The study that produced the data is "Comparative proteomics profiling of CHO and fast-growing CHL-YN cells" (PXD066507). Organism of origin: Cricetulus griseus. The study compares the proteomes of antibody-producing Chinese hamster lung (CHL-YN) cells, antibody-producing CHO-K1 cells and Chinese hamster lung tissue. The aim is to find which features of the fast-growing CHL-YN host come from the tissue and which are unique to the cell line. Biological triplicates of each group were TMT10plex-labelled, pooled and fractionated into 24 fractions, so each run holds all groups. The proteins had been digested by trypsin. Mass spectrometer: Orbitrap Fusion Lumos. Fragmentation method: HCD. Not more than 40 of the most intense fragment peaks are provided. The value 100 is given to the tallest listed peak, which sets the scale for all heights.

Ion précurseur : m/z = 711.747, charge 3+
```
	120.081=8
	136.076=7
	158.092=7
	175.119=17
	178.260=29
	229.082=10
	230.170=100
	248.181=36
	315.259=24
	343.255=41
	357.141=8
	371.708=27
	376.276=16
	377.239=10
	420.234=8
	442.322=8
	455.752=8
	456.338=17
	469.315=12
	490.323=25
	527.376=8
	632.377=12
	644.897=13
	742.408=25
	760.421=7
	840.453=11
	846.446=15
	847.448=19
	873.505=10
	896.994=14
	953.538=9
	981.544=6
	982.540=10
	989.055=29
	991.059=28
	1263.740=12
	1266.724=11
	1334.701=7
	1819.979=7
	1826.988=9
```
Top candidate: [TMT6plex]-LISGC[Carbamidomethyl]IGK[TMT6plex]PLGEQFR - fairly high
Elemental formula: C90[13C]8H163N23[15N]2O25S | Monoisotopic mass: 2132.2182 Da | Bond coverage: 6 of 14 | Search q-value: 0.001 | Measured neutral mass: 2132.219 Da | Residues whose order the peaks leave open: S3-C5, G7-K8, P9-F14
Labelled peaks: 120.081 = Imm-F; 158.092 = y1-NH3; 175.119 = y1; 230.170 = tag ion; 315.259 = a1; 343.255 = b1; 456.338 = b2; 742.408 = b5-H2O; 760.421 = b5; 846.446 = y7; 873.505 = b6